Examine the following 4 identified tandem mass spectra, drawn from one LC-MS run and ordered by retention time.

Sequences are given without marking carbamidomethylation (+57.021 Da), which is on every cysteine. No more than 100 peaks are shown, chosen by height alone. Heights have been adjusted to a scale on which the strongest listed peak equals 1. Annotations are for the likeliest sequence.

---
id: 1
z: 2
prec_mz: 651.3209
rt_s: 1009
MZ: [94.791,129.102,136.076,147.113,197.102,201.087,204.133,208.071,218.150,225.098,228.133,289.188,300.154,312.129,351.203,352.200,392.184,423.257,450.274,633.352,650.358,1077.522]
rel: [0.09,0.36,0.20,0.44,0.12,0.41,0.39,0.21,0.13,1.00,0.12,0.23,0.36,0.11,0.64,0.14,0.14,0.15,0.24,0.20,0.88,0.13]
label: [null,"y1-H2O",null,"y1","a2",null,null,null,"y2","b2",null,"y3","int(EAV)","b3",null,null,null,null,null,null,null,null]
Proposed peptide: SHSSSVEEAVAAK [0.90]
Explained intensity: 41%; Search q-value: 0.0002; Protein match: Translation initiation factor IF-2 (infB, Q97S57)

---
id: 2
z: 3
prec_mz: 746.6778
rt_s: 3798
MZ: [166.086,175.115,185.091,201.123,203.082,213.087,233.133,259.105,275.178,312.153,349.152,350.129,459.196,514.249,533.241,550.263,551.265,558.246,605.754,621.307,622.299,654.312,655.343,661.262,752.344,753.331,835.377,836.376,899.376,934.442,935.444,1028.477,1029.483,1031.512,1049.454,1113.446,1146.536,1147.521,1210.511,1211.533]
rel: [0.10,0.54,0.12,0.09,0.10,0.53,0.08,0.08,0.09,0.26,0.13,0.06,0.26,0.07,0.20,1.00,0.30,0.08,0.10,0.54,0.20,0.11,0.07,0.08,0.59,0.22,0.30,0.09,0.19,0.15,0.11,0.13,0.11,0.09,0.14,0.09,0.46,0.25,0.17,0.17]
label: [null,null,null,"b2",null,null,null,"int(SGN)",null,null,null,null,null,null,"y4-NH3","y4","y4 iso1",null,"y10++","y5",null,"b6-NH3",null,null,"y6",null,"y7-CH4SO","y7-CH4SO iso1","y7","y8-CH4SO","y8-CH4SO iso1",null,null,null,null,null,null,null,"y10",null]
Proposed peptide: LSLDNQSGNVPDVM[+15.9949]MAPYDR [0.90]
Explained intensity: 48%; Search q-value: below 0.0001; Protein match: Maltooligosaccharide ABC transporter solute-binding lipoprotein (malX, P59213)

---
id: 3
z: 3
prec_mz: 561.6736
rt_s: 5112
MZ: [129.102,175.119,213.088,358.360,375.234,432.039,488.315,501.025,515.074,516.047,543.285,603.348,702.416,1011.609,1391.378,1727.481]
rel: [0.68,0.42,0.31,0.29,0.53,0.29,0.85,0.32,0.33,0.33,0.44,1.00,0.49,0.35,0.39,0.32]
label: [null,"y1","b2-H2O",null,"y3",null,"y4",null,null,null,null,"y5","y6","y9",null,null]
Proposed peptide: ETLTVKPVLVDILSR [0.90]
Explained intensity: 54%; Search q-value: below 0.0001; Protein match: Sensor histidine protein kinase HK06 (hk06, Q8DN03)

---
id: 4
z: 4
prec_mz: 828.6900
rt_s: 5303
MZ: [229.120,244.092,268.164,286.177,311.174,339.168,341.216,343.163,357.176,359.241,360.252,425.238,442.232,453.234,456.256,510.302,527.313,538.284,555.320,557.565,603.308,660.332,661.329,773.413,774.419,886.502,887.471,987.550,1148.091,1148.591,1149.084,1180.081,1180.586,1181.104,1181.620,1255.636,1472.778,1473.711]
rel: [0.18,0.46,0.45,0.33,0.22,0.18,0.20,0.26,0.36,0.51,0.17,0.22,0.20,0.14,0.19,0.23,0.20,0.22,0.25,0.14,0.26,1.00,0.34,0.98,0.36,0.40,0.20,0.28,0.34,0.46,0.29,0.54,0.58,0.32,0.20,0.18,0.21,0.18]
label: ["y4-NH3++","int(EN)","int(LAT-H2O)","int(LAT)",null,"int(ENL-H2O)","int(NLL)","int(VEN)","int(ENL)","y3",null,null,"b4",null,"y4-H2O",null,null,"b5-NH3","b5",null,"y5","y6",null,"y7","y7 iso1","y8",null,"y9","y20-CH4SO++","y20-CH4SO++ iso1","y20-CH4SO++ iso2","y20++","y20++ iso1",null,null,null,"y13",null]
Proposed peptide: VVENLLATLPTYLQHM[+15.9949]KENNTLLGEDIAR [0.90]
Explained intensity: 78%; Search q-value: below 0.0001; Protein match: Septation ring formation regulator EzrA (ezrA, Q97RK0)

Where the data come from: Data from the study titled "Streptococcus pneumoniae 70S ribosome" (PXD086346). The material is from Streptococcus pneumoniae TIGR4. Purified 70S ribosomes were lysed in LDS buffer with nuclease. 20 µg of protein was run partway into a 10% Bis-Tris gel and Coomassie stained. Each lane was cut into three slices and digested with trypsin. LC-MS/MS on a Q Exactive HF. Sample conditions: strain: TIGR4; material: purified 70S ribosome; genotype: wild type; extract: in-gel trypsin digest, three gel slices. Enzyme: trypsin. The peptides were measured on Q Exactive HF.